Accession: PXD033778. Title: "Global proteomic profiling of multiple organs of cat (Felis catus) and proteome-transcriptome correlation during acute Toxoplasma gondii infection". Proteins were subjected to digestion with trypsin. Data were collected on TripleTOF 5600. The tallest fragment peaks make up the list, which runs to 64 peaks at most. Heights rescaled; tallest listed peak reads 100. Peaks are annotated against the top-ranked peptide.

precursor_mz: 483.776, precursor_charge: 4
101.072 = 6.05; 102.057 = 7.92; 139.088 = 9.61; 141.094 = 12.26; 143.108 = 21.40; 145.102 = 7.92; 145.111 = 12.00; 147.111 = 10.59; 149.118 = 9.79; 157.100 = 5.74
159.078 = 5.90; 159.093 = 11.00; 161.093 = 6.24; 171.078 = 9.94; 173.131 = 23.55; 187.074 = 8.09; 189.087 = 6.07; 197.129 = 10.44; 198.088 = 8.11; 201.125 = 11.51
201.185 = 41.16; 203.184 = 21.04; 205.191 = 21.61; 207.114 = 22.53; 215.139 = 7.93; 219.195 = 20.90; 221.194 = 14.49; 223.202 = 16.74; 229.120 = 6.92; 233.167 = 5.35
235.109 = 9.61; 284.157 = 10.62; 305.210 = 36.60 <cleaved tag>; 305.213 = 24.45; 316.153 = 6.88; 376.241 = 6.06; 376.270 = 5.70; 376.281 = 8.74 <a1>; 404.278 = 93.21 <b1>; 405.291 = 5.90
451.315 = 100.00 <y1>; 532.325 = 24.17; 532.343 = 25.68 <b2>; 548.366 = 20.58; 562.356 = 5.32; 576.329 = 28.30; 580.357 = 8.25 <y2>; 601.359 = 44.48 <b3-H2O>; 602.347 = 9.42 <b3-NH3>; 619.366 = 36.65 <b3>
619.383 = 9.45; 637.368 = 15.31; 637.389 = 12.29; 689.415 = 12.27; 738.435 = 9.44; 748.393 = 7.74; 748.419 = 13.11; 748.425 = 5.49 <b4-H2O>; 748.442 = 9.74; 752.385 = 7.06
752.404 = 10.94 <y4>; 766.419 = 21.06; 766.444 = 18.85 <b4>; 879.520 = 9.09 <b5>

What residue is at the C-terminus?
K = lysine.

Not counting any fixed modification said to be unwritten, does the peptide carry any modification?
The answer is yes: an iTRAQ 8-plex tag on the N-terminus and an iTRAQ 8-plex tag on K12.

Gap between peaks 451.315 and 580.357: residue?
The observed gap, 129.042, agrees with the residue mass of glutamate (E), 129.043.

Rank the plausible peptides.
(itraq8)-VQSFLTSLDGEK(itraq8)
Conf.: 99%
Other candidates: none close

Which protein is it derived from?
Family with sequence similarity 114 member A1 (FAM114A1, A0ABI7ZDH7), residues 314 to 325.

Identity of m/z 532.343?
You are looking at b2 at m/z 532.343, which corresponds to the first 2 residues (VQ), charge 1+.

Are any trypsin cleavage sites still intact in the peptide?
Zero missed sites.